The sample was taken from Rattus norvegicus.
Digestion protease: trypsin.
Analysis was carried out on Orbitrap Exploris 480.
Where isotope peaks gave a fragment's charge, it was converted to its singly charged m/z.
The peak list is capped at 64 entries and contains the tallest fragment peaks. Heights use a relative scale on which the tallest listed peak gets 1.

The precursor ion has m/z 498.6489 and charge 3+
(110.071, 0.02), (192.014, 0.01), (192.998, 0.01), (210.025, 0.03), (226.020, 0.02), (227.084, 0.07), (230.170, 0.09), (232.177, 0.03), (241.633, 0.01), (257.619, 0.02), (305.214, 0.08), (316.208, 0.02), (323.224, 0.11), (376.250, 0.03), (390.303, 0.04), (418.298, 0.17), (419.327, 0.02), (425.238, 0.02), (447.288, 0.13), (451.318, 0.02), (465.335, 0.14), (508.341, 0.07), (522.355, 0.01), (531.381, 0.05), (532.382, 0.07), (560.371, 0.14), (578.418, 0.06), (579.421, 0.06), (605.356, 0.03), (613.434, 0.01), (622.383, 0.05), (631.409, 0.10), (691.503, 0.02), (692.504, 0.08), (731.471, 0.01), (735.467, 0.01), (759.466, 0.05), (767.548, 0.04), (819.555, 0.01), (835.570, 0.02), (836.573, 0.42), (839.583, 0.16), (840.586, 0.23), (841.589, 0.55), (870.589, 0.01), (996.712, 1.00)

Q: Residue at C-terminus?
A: Lysine, symbol K.

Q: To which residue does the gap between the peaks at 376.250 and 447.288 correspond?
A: Delta = 71.038; match: alanine (A) (residue mass 71.037).

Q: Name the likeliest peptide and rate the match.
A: [TMTpro]-AAIAQLNGK[TMTpro] (0.99)

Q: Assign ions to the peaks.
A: 305.214 whole tag; 376.250 b1; 447.288 b2; 451.318 y1; 508.341 y2; 532.382 a3; 560.371 b3; 605.356 y3-NH3; 622.383 y3; 631.409 b4; 731.471 a5; 735.467 y4; 759.466 b5

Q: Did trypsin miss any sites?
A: None present.